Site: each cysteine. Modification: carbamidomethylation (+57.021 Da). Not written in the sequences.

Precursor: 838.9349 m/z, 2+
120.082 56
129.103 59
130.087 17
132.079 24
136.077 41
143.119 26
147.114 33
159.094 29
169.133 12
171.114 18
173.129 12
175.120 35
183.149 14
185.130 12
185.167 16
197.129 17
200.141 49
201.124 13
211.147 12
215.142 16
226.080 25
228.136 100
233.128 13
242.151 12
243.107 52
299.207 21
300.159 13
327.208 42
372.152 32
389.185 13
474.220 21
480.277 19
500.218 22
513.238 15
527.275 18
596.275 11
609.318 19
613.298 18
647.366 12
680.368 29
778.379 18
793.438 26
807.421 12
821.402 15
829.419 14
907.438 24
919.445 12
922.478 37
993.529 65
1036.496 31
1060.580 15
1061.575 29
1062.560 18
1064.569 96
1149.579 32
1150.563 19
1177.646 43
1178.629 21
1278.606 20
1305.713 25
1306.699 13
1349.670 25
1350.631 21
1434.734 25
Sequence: NQEQLAAELAE[Methyl]FTAK
Posterior probability: 0.45
Assignments:
  147.114 y1
  609.318 y5
  680.368 y6
  793.438 y7
  922.478 y8
  993.529 y9
  1064.569 y10
  1177.646 y11
  1305.713 y12
  1434.734 y13
  243.107 b2
  372.152 b3
  500.218 b4
  613.298 b5
  129.103 y1-H2O
  130.087 y1-NH3
  200.141 y2-H2O
  201.124 y2-NH3
  226.080 b2-NH3
  596.275 b5-NH3
  120.082 imm(F)

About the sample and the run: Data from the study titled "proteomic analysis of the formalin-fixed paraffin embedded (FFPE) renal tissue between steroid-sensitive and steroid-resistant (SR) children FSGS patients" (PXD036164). organism=Homo sapiens. The sample: material: kidney biopsy, formalin-fixed paraffin-embedded; clinical group: focal segmental glomerulosclerosis (children). The protease used was trypsin. Mass spectrometer Q Exactive HF, fragmentation HCD.